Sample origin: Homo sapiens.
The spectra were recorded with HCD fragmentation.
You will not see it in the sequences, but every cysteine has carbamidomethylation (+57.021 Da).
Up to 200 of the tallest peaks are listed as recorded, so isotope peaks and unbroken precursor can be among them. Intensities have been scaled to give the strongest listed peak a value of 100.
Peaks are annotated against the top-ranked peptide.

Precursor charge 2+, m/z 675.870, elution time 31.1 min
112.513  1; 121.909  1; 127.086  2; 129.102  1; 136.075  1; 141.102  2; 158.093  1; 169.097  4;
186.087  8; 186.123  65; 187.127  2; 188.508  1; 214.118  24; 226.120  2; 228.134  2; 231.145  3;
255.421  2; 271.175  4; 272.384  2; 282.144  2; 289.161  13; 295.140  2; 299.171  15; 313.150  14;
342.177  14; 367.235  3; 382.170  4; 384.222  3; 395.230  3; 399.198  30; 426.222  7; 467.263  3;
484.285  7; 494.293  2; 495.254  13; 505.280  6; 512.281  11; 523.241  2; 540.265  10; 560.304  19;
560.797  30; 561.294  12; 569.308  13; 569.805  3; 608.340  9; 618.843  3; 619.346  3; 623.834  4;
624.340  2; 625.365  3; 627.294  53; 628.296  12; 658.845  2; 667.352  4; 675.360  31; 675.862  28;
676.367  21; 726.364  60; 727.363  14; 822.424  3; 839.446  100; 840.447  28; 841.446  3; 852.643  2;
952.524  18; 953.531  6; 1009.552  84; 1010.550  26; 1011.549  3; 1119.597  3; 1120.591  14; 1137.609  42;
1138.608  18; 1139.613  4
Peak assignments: y_1-NH3 = 158.093, internal QG = 186.087, a_2 = 186.123, a_2 iso1 = 187.127, b_2 = 214.118, internal VQ = 228.134, y_3 = 289.161, internal QGI = 299.171, b_3 = 342.177, b_4-NH3 = 382.170, b_4 = 399.198, y_4 = 426.222, a_5 = 484.285, b_5-NH3 = 495.254, y_10++ = 505.280, b_5 = 512.281, y_5-NH3 = 523.241, y_5 = 540.265, y_11-NH3++ = 560.797, y_11-NH3++ iso1 = 561.294, y_11++ = 569.308, y_11++ iso1 = 569.805, b_6-NH3 = 608.340, y_12++ = 618.843, y_12++ iso1 = 619.346, b_6 = 625.365, y_6 = 627.294, y_6 iso1 = 628.296, prec-NH3++ = 667.352, prec++ = 675.862, prec++ iso1 = 676.367, y_7 = 726.364, y_7 iso1 = 727.363, y_8-NH3 = 822.424, y_8 = 839.446, y_8 iso1 = 840.447, y_8 iso2 = 841.446, y_9 = 952.524, y_9 iso1 = 953.531, y_10 = 1009.552, y_10 iso1 = 1010.550, y_10 iso2 = 1011.549, b_11 = 1119.597, y_11-NH3 = 1120.591, y_11 = 1137.609, y_11 iso1 = 1138.608, y_11 iso2 = 1139.613
Putative peptide: NVQGIIVSNHGGR
Estimated probability: 90%
Chemical formula: C56H95N21O18
Bond coverage: 11 of 12
Protein match: 2-Hydroxyacid oxidase 2 (HAO2, Q9NYQ3)
Location: 237-249
Protein's organism: Homo sapiens
Precursor neutral mass: 1349.725 Da
Residues the ladder does not order: G12-R13